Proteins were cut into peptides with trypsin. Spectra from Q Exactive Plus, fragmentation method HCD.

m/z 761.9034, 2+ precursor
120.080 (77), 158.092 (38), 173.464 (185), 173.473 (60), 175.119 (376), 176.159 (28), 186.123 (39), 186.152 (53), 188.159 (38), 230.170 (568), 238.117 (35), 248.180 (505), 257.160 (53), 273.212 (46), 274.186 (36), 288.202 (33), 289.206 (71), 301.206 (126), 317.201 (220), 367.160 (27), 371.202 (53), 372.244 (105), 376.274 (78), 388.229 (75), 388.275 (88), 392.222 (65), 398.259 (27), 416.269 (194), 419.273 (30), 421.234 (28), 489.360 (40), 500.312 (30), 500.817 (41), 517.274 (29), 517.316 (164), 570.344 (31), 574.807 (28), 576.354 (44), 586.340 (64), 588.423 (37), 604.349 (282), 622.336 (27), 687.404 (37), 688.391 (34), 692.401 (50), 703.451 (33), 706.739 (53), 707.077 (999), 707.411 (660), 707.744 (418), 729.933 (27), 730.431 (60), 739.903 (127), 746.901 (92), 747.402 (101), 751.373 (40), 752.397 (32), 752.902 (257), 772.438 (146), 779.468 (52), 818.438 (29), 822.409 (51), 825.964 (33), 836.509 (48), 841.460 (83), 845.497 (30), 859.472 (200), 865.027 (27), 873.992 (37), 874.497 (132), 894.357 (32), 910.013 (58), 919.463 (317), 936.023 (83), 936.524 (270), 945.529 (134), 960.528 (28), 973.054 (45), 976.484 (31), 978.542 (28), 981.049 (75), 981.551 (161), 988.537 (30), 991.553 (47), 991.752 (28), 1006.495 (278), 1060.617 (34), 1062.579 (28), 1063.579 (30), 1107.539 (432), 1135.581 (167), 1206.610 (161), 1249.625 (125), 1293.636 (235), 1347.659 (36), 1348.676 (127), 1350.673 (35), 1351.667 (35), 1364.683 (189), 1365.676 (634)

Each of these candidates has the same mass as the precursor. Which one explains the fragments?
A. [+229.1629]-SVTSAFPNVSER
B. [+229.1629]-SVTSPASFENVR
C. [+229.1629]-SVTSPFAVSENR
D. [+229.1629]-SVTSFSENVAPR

B
Matching the b and y ions to the spectrum gives 10 for A, 18 for B, 11 for C and 10 for D.

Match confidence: near certain
Fragment assignments: [(230.170, "intact tag"), (1107.539, "y_10"), (175.119, "y_1"), (919.463, "y_8"), (604.349, "b_4"), (1006.495, "y_9"), (752.902, "parent-H2O^2"), (317.201, "b_1"), (859.472, "b_7"), (416.269, "b_2"), (1135.581, "b_9"), (517.316, "b_3"), (1206.610, "y_11"), (772.438, "b_6"), (1249.625, "b_10"), (388.275, "a_2"), (841.460, "b_7-H2O"), (120.080, "immonium F"), (388.229, "y_3"), (289.206, "a_1"), (586.340, "b_4-H2O"), (371.202, "y_3-NH3"), (257.160, "y_2-NH3"), (822.409, "y_7"), (576.354, "a_4"), (751.373, "y_6"), (158.092, "y_1-NH3"), (274.186, "y_2"), (988.537, "b_8-H2O"), (517.274, "y_4"), (398.259, "b_2-H2O")]